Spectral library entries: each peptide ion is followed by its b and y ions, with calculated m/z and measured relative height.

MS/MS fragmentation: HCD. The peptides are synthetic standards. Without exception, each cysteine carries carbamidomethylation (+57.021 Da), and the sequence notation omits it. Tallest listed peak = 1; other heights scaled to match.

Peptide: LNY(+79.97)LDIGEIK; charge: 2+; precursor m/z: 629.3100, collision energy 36
147.113; 0.500 y1
228.134; 0.600 b2
260.197; 0.820 y2
389.239; 0.130 y3
446.261; 1.000 y4
471.164; 0.880 b3
559.345; 0.930 y5
572.768; 0.040 y9++
584.248; 0.060 b4
674.372; 0.740 y6
699.275; 0.230 b5
787.456; 0.660 y7
812.359; 0.020 b6
869.380; 0.020 b7
998.423; 0.010 b8
1030.486; 0.570 y8
1144.529; 0.330 y9

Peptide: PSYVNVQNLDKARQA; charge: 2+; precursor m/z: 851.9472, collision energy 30
185.092; 0.320 b2
218.114; 0.040 y2
348.155; 0.820 b3
374.215; 0.190 y3
445.252; 0.230 y4
447.224; 0.380 b4
561.267; 0.360 b5
571.817; 0.030 y10++
573.347; 0.650 y5
628.839; 0.190 y11++
660.335; 0.300 b6
678.373; 0.240 y12++
688.374; 0.280 y6
743.394; 0.250 b13++
759.905; 0.410 y13++
788.394; 0.100 b7
801.458; 0.190 y7
803.421; 0.320 y14++
807.423; 0.150 b14++
902.437; 0.040 b8
915.501; 0.560 y8
1015.521; 0.060 b9
1043.559; 0.980 y9
1130.548; 0.110 b10
1142.628; 0.460 y10
1256.671; 1.000 y11
1329.680; 0.040 b12
1355.739; 0.240 y12
1518.802; 0.050 y13
1605.834; 0.040 y14

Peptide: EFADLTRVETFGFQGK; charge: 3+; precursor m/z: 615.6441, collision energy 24
147.113; 0.040 y1
204.134; 0.060 y2
277.118; 0.120 b2
332.193; 0.030 y3
342.179; 0.080 y6++
348.155; 0.010 b3
392.703; 0.060 y7++
463.182; 0.010 b4
479.261; 0.050 y4
506.759; 0.010 y9++
536.283; 0.340 y5
584.809; 0.200 y10++
635.333; 0.790 y11++
683.351; 0.260 y6
691.875; 0.580 y12++
749.388; 0.730 y13++
784.399; 0.320 y7
784.907; 1.000 y14++
858.441; 0.030 y15++
913.441; 0.090 y8
1012.510; 0.030 y9

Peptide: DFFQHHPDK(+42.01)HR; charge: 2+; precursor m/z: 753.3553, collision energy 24
175.119; 0.150 y1
263.103; 0.040 b2
482.283; 0.200 y3
484.744; 0.140 y7++
548.773; 0.070 y8++
622.308; 0.230 y9++
675.289; 0.310 b5
694.363; 1.000 y5
695.842; 0.520 y10++
812.347; 0.560 b6
831.422; 0.590 y6
968.481; 0.240 y7
1024.427; 0.140 b8
1331.592; 0.130 b10